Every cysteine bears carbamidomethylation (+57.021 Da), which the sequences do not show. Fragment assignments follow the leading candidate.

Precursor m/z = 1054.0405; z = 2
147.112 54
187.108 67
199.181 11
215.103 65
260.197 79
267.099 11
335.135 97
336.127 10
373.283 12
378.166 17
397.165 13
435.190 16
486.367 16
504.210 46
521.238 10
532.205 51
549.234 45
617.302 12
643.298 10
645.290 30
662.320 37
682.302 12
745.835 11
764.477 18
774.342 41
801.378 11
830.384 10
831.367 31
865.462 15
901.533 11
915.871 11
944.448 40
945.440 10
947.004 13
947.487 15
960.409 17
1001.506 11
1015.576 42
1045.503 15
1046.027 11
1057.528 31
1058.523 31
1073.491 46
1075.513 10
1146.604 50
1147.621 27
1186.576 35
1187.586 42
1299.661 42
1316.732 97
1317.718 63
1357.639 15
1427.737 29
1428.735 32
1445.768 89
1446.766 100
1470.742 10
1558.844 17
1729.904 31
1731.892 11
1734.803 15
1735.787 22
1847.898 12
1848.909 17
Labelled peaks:
- y1, 147.112
- y2, 260.197
- y3, 373.283
- y4, 486.367
- y6, 764.477
- y7, 901.533
- y8, 1015.576
- y9, 1146.604
- y11, 1316.732
- y12, 1445.768
- y13, 1558.844
- y15, 1729.904
- y15++, 865.462
- y16++, 947.004
- b2, 215.103
- b3, 378.166
- b4, 435.190
- b5, 549.234
- b6, 662.320
- b13++, 745.835
- b15, 1734.803
- b16, 1847.898
- y12-H2O, 1427.737
- y12-NH3, 1428.735
- b5-NH3, 532.205
- b6-NH3, 645.290
- b7-NH3, 774.342
- b8-H2O, 830.384
- b8-NH3, 831.367
- b9-NH3, 944.448
- a2, 187.108
- a5, 521.238
- internal YGN, 335.135
- y12 isotope, 1446.766
- b16 isotope, 1848.909
Rank 1: DVYGNIEGLMNHFMLIIK
Certainty: 0.99
Other possibilities: none found
Chemical formula: C96H151N23O26S2; Monoisotopic mass: 2106.0642 Da; Matched intensity: 68%; Bond coverage: 15 of 17; Precursor neutral mass: 2106.066 Da; Stretches of unproven order: D1-V2, G8-L9

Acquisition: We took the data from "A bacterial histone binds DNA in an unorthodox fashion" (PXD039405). Proteins were proteolysed with trypsin. Fragmented by HCD.